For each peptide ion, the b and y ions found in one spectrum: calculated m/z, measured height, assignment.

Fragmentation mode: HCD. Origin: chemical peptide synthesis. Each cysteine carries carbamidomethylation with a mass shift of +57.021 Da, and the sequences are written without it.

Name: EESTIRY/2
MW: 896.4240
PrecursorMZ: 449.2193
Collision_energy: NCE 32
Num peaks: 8
182.081 5 y1
259.092 6 b2
276.661 2 y4(2+)
338.182 47 y2
451.266 55 y3
552.314 39 y4
639.346 100 y5
768.389 9 y6

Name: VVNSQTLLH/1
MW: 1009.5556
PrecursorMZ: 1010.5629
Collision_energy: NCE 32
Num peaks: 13
156.077 100 y1
199.144 16 b2
269.161 50 y2
313.187 24 b3
382.245 20 y3
400.219 18 b4
483.293 29 y4
528.278 13 b5
629.325 36 b6
698.383 12 y6
742.409 17 b7
812.426 10 y7
855.493 8 b8

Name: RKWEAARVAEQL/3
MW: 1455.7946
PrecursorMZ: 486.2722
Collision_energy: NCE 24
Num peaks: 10
132.102 24 y1
260.160 3 y2
300.666 2 b4(2+)
336.185 2 b5(2+)
449.754 3 b7(2+)
499.288 3 b8(2+)
534.807 12 b9(2+)
599.328 73 b10(2+)
600.325 10 b4
663.357 100 b11(2+)

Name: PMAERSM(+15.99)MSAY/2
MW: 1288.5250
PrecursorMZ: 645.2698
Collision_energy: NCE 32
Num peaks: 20
182.081 100 y1
229.101 66 b2
253.118 26 y2
300.138 18 b3
336.660 5 b6(2+)
340.150 4 y3
410.178 6 b7(2+)
429.180 5 b4
475.698 98 b8(2+)
519.214 70 b9(2+)
554.733 7 b10(2+)
585.281 15 b5
672.313 12 b6
861.359 10 y7
950.389 28 b8
990.402 11 y8
1037.421 20 b9
1061.439 71 y9
1108.458 21 b10
1192.479 44 y10

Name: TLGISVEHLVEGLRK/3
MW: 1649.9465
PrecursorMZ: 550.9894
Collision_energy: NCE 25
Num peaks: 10
215.139 14 b2
272.160 4 b3
385.245 1 b4
540.812 1 y9(2+)
590.346 2 y10(2+)
633.862 18 y11(2+)
690.404 5 y12(2+)
701.430 1 y6
718.915 100 y13(2+)
775.457 3 y14(2+)

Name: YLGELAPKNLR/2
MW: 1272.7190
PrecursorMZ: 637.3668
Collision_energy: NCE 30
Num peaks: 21
175.119 16 y1
277.155 27 b2
288.203 3 y2
314.200 7 y5(2+)
334.176 13 b3
349.719 6 y6(2+)
402.246 4 y3
406.261 8 y7(2+)
463.219 20 b4
470.782 4 y8(2+)
499.293 57 y9(2+)
555.835 38 y10(2+)
576.303 4 b5
627.394 94 y5
647.340 4 b6
698.431 71 y6
744.393 4 b7
811.515 45 y7
940.557 10 y8
997.579 100 y9
1110.663 4 y10

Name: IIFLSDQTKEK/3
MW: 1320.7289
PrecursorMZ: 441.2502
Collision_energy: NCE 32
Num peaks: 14
147.113 5 y1
227.175 14 b2
276.155 7 y2
374.244 3 b3
374.695 2 y6(2+)
404.250 9 y3
418.211 16 y7(2+)
474.753 12 y8(2+)
505.298 10 y4
548.288 11 y9(2+)
633.357 14 y5
748.384 15 y6
835.416 100 y7
948.500 27 y8

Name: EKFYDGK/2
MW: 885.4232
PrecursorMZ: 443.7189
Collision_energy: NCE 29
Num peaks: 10
147.113 43 y1
204.134 93 y2
258.145 3 b2
319.161 37 y3
379.198 12 y6(2+)
405.213 7 b3
482.225 38 y4
629.293 100 y5
683.304 7 b5
740.325 3 b6

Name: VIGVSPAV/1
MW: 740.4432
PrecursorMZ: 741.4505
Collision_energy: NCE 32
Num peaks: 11
189.123 9 y2
213.160 20 b2
270.181 37 b3
286.176 100 y3
369.250 8 b4
373.208 61 y4
456.282 11 b5
529.298 2 y6
553.334 2 b6
624.372 5 b7
642.382 2 y7

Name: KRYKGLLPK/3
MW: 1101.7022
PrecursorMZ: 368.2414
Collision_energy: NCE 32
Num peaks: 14
147.113 43 y1
244.166 100 y2
285.203 7 b2
317.195 9 b5(2+)
357.250 15 y3
373.737 33 b6(2+)
430.279 48 b7(2+)
448.267 27 b3
487.811 12 y8(2+)
527.355 12 y5
576.362 13 b4
633.383 13 b5
746.467 34 b6
859.551 13 b7

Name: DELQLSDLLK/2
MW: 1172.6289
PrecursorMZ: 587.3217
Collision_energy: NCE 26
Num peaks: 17
147.113 9 y1
245.077 100 b2
260.197 6 y2
358.161 26 b3
373.281 5 y3
408.745 4 y7(2+)
465.287 31 y8(2+)
486.219 13 b4
488.308 8 y4
575.340 43 y5
599.304 7 b5
686.336 1 b6
688.424 81 y6
816.483 59 y7
914.447 2 b8
929.567 39 y8
1027.531 1 b9